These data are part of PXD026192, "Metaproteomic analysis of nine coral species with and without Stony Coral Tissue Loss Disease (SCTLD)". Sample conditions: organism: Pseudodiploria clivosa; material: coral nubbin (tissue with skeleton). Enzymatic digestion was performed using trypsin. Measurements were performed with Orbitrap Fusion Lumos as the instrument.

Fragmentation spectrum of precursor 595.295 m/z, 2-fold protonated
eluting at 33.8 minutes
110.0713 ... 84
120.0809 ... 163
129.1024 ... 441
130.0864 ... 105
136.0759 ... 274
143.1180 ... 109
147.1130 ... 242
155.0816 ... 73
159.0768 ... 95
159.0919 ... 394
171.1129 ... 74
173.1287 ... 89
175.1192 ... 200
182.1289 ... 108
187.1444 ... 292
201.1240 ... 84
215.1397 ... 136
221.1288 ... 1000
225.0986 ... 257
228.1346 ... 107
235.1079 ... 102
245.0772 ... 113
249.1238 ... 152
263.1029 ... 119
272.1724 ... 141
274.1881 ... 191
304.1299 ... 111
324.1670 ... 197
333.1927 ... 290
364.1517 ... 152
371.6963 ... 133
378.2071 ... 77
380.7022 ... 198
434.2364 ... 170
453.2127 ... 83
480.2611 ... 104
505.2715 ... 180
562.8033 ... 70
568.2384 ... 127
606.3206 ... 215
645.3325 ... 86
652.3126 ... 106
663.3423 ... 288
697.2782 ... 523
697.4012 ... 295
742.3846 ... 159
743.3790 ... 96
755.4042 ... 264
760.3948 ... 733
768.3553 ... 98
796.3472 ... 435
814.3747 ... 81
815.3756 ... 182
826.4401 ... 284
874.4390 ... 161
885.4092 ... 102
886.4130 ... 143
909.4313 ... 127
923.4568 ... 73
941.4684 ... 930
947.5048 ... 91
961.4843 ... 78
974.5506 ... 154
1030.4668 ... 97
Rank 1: TFN(deam)ETPINPR
Estimated confidence: 0.99
PTMs: deamidation on N3
Elemental formula: C52H80N14O18
Share of listed intensity explained: 26%
Residues the ladder does not order: T1-F2, T5-N8
Fragment assignments: 120.0809 -> imm F; 175.1192 -> y1; 221.1288 -> a2; 249.1238 -> b2; 272.1724 -> y2; 364.1517 -> b3; 697.4012 -> y6; 826.4401 -> y7; 923.4568 -> y8-H2O; 941.4684 -> y8